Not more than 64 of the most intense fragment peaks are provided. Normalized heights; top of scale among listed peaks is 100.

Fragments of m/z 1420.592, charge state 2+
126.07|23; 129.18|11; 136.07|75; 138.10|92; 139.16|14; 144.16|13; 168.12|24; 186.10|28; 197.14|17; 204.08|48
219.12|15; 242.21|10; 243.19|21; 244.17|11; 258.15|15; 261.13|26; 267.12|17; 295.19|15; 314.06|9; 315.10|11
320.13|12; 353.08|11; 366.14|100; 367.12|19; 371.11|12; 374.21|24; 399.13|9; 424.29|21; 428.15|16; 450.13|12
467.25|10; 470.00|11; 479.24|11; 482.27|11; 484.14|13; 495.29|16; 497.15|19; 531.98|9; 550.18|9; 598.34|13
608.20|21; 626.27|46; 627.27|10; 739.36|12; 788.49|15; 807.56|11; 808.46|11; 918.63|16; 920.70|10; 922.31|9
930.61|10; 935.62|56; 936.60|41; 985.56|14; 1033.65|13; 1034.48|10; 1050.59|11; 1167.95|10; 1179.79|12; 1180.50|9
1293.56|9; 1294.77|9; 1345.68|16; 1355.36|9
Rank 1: no peptide assigned
Observed mass: 2839.169 Da

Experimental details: organism=Mus musculus. What were the spectra measured on? Orbitrap Fusion Lumos. Expect fragment mass errors of up to 0.5 m/z.